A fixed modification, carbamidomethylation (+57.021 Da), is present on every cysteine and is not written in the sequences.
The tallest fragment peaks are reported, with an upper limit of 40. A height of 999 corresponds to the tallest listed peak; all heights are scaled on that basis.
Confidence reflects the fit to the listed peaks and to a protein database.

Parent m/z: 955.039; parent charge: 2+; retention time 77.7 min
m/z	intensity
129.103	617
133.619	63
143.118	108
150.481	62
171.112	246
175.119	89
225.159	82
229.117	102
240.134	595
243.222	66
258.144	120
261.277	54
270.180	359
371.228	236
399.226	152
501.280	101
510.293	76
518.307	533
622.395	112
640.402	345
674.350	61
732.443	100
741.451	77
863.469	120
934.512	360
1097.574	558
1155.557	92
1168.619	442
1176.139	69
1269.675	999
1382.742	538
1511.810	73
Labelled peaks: 175.119 = y_1 +R; 518.307 = y_4 +PFV; 732.443 = y_6 +TI; 863.469 = y_7 +M; 934.512 = y_8 +A; 1097.574 = y_9 +Y; 1168.619 = y_10 +A; 1269.675 = y_11 +T; 1382.742 = y_12 +L; 171.112 = b_2 +GL; 270.180 = b_3 +V; 399.226 = b_4 +E; 640.402 = b_6 +KL; 741.451 = b_7 +T; 501.280 = y_4-17; 510.293 = b_5-17; 622.395 = b_6-18; 143.118 = a_2; 371.228 = a_4; 229.117 = int(VE); 240.134 = int(EK-18); 258.144 = int(EK)
Peptide call: GLVEKLTAYAMTIPFVR 0.99
Formula: C89H145N21O23S | Share of listed intensity explained: 84% | Bonds covered: 12 of 16 | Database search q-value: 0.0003 | Protein: Trifunctional enzyme subunit alpha, mitochondrial (HADHA, P40939) | Location: 263-279 | Organism: Homo sapiens

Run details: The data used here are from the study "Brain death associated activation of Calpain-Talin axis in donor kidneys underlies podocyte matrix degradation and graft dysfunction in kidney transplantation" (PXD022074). The material is from Homo sapiens. Sample details: run type: fraction series; material: kidney cortex biopsy, pooled; fraction: gel slice 09. Enzymatic digestion was performed using trypsin. The mass spectrometer was Q Exactive HF.